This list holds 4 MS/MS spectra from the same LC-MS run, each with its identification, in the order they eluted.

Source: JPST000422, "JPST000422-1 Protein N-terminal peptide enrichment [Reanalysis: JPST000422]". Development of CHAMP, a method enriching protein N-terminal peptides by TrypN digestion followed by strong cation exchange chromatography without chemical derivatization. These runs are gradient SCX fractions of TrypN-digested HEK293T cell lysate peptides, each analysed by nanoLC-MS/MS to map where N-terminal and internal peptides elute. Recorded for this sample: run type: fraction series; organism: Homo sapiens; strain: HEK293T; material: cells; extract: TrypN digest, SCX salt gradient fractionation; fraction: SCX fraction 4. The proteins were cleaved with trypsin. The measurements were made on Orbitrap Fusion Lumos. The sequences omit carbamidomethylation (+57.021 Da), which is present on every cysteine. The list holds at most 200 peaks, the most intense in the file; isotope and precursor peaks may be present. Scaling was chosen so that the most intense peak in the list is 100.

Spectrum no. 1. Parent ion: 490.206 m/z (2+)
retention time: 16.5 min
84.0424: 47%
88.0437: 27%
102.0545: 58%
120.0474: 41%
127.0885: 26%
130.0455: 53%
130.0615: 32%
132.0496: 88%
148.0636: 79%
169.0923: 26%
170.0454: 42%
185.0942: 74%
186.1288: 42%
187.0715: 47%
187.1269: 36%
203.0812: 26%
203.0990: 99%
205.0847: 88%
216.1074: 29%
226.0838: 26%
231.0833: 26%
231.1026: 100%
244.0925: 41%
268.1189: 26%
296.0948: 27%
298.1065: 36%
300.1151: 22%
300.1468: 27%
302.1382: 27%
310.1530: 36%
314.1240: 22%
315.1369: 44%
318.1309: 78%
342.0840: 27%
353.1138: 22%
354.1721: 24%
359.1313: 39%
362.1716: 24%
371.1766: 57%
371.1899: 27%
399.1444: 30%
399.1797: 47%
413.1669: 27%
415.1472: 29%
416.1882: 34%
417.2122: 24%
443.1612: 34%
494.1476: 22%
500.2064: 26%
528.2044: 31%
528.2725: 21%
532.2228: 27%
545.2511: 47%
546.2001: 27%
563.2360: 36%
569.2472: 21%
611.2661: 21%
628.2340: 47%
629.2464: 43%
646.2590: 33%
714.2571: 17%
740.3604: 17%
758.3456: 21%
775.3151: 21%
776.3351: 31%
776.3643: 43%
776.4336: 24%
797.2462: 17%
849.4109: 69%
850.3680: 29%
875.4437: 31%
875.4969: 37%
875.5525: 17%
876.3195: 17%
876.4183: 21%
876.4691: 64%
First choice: TESVDNEGE
Match probability: 99%
Assigned peaks: 231.1026 [b2], 203.0990 [a2], 205.0847 [y2], 148.0636 [y1], 318.1309 [b3], 102.0545 [E immonium], 130.0455 [y1-H2O], 399.1797 [b4-H2O], 187.0715 [y2-H2O], 84.0424 [E-H2O immonium], 628.2340 [b6-H2O], 629.2464 [b6-NH3], 416.1882 [internal-SVDN], 646.2590 [b6], 302.1382 [internal-SVD], 532.2228 [b5], 417.2122 [b4], 300.1151 [b3-H2O], 775.3151 [b7]

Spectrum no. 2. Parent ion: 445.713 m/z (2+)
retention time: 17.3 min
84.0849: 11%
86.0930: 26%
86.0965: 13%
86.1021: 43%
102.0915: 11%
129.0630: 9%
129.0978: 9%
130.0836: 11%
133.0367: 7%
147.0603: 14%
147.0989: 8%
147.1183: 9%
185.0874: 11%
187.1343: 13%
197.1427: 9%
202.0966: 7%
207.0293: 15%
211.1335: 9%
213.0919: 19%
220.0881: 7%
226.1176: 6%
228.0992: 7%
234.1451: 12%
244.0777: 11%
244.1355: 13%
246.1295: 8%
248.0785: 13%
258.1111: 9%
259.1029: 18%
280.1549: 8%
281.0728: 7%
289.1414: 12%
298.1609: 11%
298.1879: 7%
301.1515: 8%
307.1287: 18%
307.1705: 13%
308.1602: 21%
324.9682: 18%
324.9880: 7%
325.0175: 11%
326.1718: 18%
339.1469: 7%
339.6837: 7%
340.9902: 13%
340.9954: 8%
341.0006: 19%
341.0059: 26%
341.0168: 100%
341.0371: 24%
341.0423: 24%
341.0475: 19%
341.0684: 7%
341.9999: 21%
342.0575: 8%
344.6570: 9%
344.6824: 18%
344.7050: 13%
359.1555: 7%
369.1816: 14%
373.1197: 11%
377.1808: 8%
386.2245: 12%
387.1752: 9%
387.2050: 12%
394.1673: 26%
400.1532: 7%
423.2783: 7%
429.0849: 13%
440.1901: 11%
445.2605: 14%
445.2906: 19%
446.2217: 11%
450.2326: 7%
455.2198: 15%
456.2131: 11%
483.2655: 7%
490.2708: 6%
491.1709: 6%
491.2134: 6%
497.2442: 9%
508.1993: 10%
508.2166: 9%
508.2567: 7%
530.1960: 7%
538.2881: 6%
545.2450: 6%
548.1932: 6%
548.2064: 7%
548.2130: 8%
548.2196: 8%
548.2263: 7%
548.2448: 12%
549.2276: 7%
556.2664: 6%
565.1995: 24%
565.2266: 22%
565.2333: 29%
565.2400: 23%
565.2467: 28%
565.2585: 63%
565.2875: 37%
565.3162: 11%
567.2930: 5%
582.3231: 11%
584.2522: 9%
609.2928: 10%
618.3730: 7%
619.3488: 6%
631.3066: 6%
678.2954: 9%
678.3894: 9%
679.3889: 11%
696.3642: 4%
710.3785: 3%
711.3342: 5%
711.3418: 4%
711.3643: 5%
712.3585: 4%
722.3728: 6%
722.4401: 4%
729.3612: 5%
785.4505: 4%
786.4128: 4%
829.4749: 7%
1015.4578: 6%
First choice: [-17.0265]-QTIGNSCK
Match probability: 90%
Assigned peaks: 394.1673 [y3], 565.2400 [y5], 308.1602 [b3-H2O], 213.0919 [b2], 326.1718 [b3], 86.0965 [L/I immonium], 185.0874 [a2], 130.0836 [y1-NH3], 147.1183 [y1], 497.2442 [b5], 508.2166 [y4], 584.2522 [b6], 548.2130 [y5-NH3], 298.1879 [a3], 556.2664 [a6]

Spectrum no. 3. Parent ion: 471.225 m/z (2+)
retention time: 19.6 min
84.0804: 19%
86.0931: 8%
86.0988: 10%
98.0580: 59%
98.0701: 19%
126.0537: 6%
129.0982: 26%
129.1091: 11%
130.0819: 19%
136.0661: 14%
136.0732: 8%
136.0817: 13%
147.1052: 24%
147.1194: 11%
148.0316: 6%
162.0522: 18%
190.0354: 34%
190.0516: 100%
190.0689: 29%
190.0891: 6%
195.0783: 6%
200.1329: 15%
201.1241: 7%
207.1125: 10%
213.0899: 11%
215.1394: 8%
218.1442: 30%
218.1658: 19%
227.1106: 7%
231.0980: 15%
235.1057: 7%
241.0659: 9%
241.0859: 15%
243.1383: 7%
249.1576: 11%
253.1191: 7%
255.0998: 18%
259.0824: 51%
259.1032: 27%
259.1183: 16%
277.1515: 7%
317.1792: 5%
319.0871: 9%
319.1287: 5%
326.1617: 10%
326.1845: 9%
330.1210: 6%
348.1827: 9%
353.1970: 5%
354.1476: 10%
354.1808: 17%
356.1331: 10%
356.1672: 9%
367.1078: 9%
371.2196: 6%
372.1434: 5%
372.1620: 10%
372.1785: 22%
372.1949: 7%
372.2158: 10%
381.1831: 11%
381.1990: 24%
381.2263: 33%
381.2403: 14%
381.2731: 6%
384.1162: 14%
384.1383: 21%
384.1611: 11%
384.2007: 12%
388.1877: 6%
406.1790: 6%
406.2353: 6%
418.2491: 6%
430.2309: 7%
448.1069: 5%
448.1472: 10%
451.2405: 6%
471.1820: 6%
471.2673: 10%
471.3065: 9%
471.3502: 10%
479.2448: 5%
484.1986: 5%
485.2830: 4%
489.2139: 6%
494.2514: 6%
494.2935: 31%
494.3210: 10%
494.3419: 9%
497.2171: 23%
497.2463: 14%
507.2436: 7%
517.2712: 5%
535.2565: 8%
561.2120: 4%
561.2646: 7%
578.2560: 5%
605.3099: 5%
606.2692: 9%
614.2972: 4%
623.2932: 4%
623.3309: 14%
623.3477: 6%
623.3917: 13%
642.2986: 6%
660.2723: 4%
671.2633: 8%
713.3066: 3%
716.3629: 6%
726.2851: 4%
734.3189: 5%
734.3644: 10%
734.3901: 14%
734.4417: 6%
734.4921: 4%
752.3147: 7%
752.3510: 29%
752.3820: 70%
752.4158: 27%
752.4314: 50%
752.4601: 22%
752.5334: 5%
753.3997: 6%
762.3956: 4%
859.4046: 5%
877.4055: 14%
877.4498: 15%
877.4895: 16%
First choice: [+42.0106]-M[+15.9949]EEIYAK
Match probability: 99%
Assigned peaks: 190.0516 [b1], 752.3820 [y6], 381.2263 [y3], 494.2935 [y4], 218.1442 [y2], 129.0982 [y1-H2O], 497.2171 [b4-CH4SO], 372.1785 [internal-EEI], 384.1383 [b3-CH4SO], 130.0819 [y1-NH3], 84.0804 [K-NH3 immonium], 255.0998 [b2-CH4SO], 162.0522 [a1], 734.3644 [y6-H2O], 86.0988 [L/I immonium], 448.1472 [b3], 319.0871 [b2], 136.0732 [Y immonium], 201.1241 [y2-NH3], 623.3477 [y5], 605.3099 [y5-H2O], 561.2120 [b4]

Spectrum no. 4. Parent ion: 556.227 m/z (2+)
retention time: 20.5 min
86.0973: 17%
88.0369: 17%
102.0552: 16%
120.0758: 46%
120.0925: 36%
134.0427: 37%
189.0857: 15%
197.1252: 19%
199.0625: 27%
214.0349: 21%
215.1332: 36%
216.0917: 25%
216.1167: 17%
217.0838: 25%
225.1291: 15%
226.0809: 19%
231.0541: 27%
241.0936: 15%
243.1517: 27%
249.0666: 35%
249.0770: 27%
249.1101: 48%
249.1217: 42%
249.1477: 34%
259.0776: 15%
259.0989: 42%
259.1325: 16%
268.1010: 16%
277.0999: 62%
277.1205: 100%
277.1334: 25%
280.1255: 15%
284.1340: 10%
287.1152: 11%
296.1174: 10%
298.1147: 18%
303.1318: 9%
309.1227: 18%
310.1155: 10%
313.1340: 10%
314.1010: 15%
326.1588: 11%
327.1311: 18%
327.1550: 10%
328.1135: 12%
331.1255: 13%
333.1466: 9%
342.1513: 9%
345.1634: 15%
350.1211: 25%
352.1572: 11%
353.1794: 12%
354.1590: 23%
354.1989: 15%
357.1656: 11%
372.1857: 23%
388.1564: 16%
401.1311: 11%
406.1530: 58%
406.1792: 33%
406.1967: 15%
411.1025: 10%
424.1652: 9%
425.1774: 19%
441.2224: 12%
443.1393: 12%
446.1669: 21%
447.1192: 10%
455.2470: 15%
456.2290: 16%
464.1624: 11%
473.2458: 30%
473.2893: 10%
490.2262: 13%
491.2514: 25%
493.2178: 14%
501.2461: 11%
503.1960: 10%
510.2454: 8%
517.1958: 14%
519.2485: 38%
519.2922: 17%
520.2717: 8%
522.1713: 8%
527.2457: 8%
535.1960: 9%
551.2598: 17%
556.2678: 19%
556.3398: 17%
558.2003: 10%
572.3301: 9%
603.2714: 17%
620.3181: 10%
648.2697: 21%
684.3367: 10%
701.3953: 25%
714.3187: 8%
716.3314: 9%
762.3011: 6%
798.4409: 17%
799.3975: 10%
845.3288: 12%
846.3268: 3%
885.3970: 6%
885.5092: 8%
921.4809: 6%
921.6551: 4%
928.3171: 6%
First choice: FEELENTDD
Match probability: 99%
Assigned peaks: 277.1205 [b2], 406.1530 [b3], 120.0758 [a1], 259.0989 [b2-H2O], 249.1217 [a2], 519.2485 [b4], 134.0427 [y1], 249.0666 [y2], 231.0541 [y2-H2O], 350.1211 [y3], 491.2514 [a4], 648.2697 [b5], 446.1669 [y4-H2O], 86.0973 [L/I immonium], 88.0369 [D immonium], 102.0552 [E immonium], 388.1564 [b3-H2O], 331.1255 [internal-NTD], 845.3288 [b7-H2O], 464.1624 [y4], 501.2461 [b4-H2O], 447.1192 [y4-NH3], 762.3011 [b6], 846.3268 [b7-H2O iso1]